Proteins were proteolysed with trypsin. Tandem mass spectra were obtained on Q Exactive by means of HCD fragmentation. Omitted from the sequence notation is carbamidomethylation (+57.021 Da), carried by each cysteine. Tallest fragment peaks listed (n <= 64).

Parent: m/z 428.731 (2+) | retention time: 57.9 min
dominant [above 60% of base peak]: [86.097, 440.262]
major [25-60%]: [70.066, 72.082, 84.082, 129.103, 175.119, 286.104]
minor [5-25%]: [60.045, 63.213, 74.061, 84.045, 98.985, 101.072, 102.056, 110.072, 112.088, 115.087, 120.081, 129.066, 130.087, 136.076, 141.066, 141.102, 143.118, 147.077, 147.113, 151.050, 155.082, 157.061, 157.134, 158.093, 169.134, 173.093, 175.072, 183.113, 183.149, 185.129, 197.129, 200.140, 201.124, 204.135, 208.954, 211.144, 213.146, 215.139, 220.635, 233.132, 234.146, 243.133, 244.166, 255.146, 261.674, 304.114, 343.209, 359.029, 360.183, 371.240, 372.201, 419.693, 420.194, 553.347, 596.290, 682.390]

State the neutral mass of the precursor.
Result 855.447 Da; calc: (m/z − 1.00728) × 2.

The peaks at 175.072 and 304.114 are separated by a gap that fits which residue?
Gap of 129.042 observed, consistent with residue mass 129.043 for glutamate (E).

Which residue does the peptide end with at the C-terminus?
Arginine, i.e. R.

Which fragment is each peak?
a1 60.05, imm P 70.07, imm E-H2O 84.05, imm L/I 86.10, imm E 102.06, imm R-NH3 112.09, a2 147.08, b2-H2O 157.06, y1-NH3 158.09, b2 175.07, y1 175.12, LP-CO internal 183.15, LP internal 211.14, EL-CO internal 215.14, y4++ 220.64, EL internal 243.13, b3-H2O 286.10, b3 304.11, y3 343.21, y4 440.26, y5 553.35, y6 682.39

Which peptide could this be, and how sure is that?
SSELPPAR [confident]

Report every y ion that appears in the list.
y1, y3, y4, y5 and y6.